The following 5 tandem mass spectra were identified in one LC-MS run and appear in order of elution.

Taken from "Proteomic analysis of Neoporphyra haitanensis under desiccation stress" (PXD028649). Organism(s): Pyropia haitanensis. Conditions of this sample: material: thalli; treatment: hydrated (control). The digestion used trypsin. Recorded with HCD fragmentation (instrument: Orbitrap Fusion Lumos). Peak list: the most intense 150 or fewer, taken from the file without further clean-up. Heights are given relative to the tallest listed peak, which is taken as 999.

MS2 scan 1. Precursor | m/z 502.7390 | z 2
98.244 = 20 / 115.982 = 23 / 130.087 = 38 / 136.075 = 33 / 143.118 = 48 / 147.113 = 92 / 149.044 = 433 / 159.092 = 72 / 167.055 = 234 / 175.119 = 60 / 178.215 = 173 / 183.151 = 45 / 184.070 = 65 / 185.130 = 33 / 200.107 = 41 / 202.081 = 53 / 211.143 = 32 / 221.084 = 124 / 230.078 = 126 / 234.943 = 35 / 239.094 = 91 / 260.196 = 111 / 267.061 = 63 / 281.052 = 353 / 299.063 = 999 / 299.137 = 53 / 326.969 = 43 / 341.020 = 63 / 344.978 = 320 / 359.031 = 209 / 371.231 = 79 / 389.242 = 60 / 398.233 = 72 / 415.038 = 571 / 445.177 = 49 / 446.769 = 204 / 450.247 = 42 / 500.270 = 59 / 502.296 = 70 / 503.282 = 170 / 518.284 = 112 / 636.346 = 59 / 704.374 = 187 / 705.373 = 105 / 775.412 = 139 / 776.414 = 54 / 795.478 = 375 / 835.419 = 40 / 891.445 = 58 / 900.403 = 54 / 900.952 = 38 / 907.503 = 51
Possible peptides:
* NDAWEELK 0.99
Matched intensity: 19%
Fragment ions:
y1-NH3	130.087
y1	147.113
imm W	159.092
a2	202.081
b2	230.078
y2	260.196
y3-H2O	371.231
y3	389.242
y4-H2O	500.270
y4	518.284
y5	704.374
y5 isotope	705.373
y6	775.412
y6 isotope	776.414

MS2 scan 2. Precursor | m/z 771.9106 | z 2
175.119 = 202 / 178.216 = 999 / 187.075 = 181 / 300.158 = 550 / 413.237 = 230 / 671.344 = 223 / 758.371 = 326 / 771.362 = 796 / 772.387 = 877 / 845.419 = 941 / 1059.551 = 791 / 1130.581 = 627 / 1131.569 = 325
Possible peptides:
* DALLATLSSPEQAAR 0.99
Matched intensity: 58%
Fragment ions:
y1	175.119
b2	187.075
b3	300.158
b4	413.237
y6	671.344
y7	758.371
y8	845.419
y10	1059.551
y11	1130.581

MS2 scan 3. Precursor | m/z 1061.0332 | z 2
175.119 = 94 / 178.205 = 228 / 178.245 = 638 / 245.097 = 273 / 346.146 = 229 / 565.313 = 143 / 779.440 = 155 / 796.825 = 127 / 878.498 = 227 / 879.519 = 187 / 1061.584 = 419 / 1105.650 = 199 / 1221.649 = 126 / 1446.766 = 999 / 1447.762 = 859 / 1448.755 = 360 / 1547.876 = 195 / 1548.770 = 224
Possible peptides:
* ELSPM(+15.99)TPEDQVVTLYAGVR 0.90
Matched intensity: 62%
Fragment ions:
y1	175.119
PM(+15.99) internal	245.097
PM(+15.99)T internal	346.146
y5	565.313
y7	779.440
y8	878.498
y10	1105.650
y13	1446.766
y13 isotope	1447.762
y13 2nd isotope	1448.755

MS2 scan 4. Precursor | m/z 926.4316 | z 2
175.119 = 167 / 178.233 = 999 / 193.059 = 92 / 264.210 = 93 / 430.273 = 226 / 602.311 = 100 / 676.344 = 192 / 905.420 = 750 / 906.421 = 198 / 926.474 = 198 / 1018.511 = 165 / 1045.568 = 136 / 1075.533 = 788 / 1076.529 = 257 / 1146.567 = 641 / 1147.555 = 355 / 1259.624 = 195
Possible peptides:
* FEDSNLAGIGGDMDAALR 0.90
Matched intensity: 64%
Fragment ions:
y1	175.119
y4	430.273
y6	676.344
y9	905.420
y9 isotope	906.421
y10	1018.511
y11	1075.533
y11 isotope	1076.529
y12	1146.567
y13	1259.624

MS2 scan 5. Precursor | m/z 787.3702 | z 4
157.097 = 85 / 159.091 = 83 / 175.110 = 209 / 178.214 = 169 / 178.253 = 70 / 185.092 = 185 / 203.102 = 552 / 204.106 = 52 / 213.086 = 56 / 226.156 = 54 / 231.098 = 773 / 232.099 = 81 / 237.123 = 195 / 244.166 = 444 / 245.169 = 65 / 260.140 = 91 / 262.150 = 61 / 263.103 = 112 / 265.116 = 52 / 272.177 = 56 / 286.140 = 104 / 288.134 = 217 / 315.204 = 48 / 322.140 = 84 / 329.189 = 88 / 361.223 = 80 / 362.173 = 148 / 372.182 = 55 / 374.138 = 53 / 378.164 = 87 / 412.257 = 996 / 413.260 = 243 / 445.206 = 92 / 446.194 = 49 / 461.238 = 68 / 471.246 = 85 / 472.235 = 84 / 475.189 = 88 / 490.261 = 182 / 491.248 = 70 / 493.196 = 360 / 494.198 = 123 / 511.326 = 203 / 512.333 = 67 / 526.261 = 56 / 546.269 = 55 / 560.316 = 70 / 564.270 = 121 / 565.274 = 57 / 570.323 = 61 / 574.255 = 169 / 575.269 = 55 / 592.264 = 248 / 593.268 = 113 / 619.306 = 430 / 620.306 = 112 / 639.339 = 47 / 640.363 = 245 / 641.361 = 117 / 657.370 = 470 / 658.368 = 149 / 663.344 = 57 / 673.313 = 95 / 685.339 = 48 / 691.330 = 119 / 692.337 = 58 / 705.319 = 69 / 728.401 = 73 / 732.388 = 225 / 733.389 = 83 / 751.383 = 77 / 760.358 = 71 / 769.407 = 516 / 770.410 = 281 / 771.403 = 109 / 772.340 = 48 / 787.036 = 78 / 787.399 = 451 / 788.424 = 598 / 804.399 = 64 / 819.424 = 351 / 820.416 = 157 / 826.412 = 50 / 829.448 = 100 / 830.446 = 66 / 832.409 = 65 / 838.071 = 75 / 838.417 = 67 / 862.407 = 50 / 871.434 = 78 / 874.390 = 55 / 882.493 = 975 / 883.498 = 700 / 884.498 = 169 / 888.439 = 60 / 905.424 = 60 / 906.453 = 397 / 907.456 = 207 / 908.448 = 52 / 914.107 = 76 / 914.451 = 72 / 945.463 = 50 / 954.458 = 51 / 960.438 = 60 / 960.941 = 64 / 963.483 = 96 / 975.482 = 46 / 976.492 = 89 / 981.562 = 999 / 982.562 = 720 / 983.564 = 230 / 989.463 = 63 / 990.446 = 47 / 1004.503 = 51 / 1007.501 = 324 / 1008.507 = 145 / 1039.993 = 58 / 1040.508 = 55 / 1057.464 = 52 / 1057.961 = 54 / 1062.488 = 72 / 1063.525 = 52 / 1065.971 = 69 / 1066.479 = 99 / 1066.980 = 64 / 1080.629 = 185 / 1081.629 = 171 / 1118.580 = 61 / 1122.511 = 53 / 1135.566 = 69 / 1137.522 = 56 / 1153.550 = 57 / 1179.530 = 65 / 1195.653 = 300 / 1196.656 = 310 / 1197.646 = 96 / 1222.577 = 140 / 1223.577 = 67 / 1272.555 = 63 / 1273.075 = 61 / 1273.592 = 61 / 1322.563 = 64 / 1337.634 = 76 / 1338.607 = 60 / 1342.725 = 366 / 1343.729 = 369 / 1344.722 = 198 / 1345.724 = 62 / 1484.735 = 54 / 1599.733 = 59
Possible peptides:
* TTTWIWNLHADAHDFDSQTSSLEEVSR 0.99
Matched intensity: 22%
Fragment ions:
imm W	159.091
a2	175.110
b2-H2O	185.092
b2	203.102
b2 isotope	204.106
y4-NH3 2+	237.123
y2	262.150
b3-H2O	286.140
y3	361.223
LEEV internal	471.246
y4	490.261
y5	619.306
y5 isotope	620.306
y6	732.388
y6 isotope	733.389
y7	819.424
y8-H2O	888.439
b15 2+	905.424
y8	906.453
y8 isotope	907.456
y9	1007.501
y9 isotope	1008.507
y19-NH3 2+	1057.464
y19-NH3 2+ isotope	1057.961
y19 2+	1065.971
y19 2+ isotope	1066.479
y19 2+ 2nd isotope	1066.980
y20 2+	1122.511
y10	1135.566
y21 2+	1179.530
y11	1222.577
y11 isotope	1223.577
y22 2+	1272.555
y12	1337.634
y14	1599.733